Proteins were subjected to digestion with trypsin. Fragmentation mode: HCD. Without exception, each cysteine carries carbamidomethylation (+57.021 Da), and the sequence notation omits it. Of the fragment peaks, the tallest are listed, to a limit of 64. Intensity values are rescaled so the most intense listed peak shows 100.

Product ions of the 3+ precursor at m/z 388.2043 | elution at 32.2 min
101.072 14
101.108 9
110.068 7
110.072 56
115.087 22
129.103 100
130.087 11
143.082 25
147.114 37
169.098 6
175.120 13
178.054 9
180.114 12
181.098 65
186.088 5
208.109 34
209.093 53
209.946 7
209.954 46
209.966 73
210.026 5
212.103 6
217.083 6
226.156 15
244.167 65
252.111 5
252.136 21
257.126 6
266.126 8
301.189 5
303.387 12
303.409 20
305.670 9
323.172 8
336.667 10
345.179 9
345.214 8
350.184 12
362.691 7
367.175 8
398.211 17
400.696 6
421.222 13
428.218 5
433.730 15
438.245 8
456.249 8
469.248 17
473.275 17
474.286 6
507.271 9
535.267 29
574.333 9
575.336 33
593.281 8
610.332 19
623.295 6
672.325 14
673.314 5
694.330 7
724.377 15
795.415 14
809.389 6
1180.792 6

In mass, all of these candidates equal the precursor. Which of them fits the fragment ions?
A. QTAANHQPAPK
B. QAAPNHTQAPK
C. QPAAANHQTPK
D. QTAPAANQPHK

Candidate C: QPAAANHQTPK.

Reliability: very high
Fragment matches: 101.072 a1; 101.108 imm K; 110.072 imm H; 115.087 internal-AA-28; 129.103 y1-18; 130.087 y1-17; 143.082 internal-AA; 147.114 y1; 169.098 internal-PA; 186.088 internal-AN; 208.109 b2-18; 209.093 b2-17; 226.156 y2-18; 244.167 y2; 252.111 internal-NH; 257.126 internal-AAN; 266.126 internal-HQ; 305.670 y5^2; 336.667 b7-18^2; 345.214 y3; 350.184 b4-18; 362.691 y6^2; 367.175 internal-HQT; 398.211 y7^2; 400.696 b8-18^2; 421.222 b5-18; 433.730 y8^2; 456.249 y4-17; 469.248 y9^2; 473.275 y4; 535.267 b6-18; 610.332 y5; 672.325 b7-18; 673.314 b7-17; 724.377 y6; 795.415 y7